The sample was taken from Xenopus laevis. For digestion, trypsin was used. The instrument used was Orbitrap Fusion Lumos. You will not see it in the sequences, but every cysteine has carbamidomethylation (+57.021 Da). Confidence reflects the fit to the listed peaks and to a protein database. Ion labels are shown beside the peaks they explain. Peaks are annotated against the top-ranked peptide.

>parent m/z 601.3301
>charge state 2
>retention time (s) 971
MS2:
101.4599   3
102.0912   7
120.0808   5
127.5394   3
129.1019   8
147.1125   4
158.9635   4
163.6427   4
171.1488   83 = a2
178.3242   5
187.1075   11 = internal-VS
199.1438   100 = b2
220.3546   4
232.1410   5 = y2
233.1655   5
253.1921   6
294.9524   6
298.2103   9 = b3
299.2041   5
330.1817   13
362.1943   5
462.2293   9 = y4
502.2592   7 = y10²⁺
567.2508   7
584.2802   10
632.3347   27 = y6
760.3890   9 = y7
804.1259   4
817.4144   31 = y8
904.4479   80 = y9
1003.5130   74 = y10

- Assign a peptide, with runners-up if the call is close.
    VVVSGQGLTEGR, secure, 99%

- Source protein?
  Filamin-A isoform X1 (LOC108699999, A0A8J1LP05), residues 2047 to 2058; number of other genes with the same peptide: 2.

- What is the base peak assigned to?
  Assignment for m/z 199.1438: b2, i.e. the first 2 residues (VV), charge 1+.

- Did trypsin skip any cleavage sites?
  None.